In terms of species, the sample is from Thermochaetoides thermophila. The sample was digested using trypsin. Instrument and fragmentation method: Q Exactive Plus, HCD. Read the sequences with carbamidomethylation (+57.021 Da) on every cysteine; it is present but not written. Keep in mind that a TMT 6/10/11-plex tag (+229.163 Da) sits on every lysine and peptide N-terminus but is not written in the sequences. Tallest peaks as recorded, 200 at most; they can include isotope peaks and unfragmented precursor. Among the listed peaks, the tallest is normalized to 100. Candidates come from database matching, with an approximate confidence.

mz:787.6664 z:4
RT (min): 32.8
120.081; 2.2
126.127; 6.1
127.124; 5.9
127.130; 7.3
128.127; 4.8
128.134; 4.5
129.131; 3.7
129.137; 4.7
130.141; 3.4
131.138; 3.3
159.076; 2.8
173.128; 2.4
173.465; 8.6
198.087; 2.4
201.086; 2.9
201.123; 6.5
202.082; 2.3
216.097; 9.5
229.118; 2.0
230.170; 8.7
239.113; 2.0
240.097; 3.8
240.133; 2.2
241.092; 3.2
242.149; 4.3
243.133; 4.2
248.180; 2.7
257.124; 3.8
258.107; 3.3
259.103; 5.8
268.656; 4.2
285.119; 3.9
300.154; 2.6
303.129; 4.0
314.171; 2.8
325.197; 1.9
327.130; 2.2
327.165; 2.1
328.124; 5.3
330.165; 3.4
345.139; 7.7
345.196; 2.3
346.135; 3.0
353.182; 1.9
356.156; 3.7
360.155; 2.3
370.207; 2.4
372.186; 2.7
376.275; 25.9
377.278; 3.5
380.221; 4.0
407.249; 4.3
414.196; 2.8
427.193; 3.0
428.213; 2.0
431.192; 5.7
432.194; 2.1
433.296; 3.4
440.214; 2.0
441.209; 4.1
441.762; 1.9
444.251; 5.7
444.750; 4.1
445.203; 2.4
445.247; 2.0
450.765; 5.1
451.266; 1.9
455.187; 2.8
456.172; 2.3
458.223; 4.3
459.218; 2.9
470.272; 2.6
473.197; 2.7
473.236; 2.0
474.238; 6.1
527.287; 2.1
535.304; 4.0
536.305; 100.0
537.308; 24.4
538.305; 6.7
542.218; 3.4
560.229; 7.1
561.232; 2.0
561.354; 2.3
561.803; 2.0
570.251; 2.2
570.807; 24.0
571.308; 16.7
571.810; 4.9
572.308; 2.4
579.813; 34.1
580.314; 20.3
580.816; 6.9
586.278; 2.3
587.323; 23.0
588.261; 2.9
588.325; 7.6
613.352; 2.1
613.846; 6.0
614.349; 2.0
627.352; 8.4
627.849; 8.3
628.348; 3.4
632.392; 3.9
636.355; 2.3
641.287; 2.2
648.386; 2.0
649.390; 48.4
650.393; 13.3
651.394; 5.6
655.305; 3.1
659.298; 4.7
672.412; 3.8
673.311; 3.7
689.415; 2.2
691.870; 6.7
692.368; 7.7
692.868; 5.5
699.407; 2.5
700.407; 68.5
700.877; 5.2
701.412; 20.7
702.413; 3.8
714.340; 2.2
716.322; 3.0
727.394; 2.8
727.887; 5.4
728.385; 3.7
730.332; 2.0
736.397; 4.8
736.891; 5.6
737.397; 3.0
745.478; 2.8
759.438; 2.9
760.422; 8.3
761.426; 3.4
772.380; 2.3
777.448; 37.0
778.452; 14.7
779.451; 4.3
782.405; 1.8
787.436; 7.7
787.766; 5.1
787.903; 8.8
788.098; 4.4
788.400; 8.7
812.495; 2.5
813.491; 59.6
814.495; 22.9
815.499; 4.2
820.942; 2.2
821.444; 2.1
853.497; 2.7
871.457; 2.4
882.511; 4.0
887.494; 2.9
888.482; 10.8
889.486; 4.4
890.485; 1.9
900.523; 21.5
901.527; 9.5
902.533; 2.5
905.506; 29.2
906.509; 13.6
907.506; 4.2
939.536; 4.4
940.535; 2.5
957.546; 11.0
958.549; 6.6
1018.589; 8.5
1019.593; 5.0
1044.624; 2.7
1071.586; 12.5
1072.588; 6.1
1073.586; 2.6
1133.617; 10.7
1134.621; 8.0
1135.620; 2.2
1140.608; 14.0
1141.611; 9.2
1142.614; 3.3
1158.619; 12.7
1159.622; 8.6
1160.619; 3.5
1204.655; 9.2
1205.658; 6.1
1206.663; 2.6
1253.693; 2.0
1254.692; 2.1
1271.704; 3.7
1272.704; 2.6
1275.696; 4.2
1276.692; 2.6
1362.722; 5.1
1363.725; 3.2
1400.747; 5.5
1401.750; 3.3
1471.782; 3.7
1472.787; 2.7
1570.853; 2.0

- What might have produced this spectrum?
  DELILSGNSLEAVSQSAADIQQICK
Probability correct: 99%
Next best: none found

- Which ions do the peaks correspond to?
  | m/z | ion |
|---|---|
| 126.127 | reporter |
| 127.124 | reporter |
| 127.130 | reporter |
| 128.127 | reporter |
| 128.134 | reporter |
| 129.131 | reporter |
| 129.137 | reporter |
| 130.141 | reporter |
| 131.138 | reporter |
| 159.076 | SA internal |
| 173.128 | LS-CO internal |
| 198.087 | SQ-H2O internal |
| 201.086 | EA internal |
| 201.123 | LS internal |
| 202.082 | NS internal |
| 216.097 | SQ internal |
| 229.118 | DI internal |
| 230.170 | intact tag |
| 241.092 | SGN-H2O internal |
| 242.149 | IQ internal |
| 243.133 | EL internal |
| 257.124 | QQ internal |
| 258.107 | AAD internal |
| 259.103 | SGN internal |
| 268.656 | y2(2+) |
| 285.119 | SQS-H2O internal |
| 300.154 | EAV internal |
| 303.129 | SQS internal |
| 314.171 | LEA internal |
| 325.197 | y3(2+) |
| 330.165 | SLE internal |
| 345.139 | SAAD internal |
| 345.196 | b1 |
| 346.135 | SGNS internal |
| 370.207 | IQQ internal |
| 372.186 | LSGN internal |
| 376.275 | y1 |
| 377.278 | y1+i |
| 428.213 | ADIQ internal |
| 474.238 | b2 |
| 536.305 | y2 |
| 537.308 | y2+i |
| 587.323 | b3 |
| 588.325 | b3+i |
| 649.390 | y3 |
| 650.393 | y3+i |
| 651.394 | y3+2i |
| 672.412 | a4 |
| 700.407 | b4 |
| 701.412 | b4+i |
| 702.413 | b4+2i |
| 736.891 | y11-H2O(2+) |
| 737.397 | y11-H2O(2+)+i |
| 759.438 | y4-H2O |
| 760.422 | y4-NH3 |
| 761.426 | y4-NH3+i |
| 777.448 | y4 |
| 778.452 | y4+i |
| 779.451 | y4+2i |
| 813.491 | b5 |
| 814.495 | b5+i |
| 815.499 | b5+2i |
| 882.511 | b6-H2O |
| 888.482 | y5-NH3 |
| 889.486 | y5-NH3+i |
| 890.485 | y5-NH3+2i |
| 900.523 | b6 |
| 901.527 | b6+i |
| 902.533 | b6+2i |
| 905.506 | y5 |
| 906.509 | y5+i |
| 907.506 | y5+2i |
| 939.536 | b7-H2O |
| 940.535 | b7-H2O+i |
| 957.546 | b7 |
| 958.549 | b7+i |
| 1018.589 | y6 |
| 1019.593 | y6+i |
| 1071.586 | b8 |
| 1072.588 | b8+i |
| 1073.586 | b8+2i |
| 1133.617 | y7 |
| 1134.621 | y7+i |
| 1135.620 | y7+2i |
| 1140.608 | b9-H2O |
| 1141.611 | b9-H2O+i |
| 1142.614 | b9-H2O+2i |
| 1158.619 | b9 |
| 1159.622 | b9+i |
| 1160.619 | b9+2i |
| 1204.655 | y8 |
| 1205.658 | y8+i |
| 1206.663 | y8+2i |
| 1253.693 | b10-H2O |
| 1254.692 | b10-H2O+i |
| 1271.704 | b10 |
| 1272.704 | b10+i |
| 1275.696 | y9 |
| 1276.692 | y9+i |
| 1362.722 | y10 |
| 1363.725 | y10+i |
| 1400.747 | b11 |
| 1401.750 | b11+i |
| 1471.782 | b12 |
| 1472.787 | b12+i |
| 1570.853 | b13 |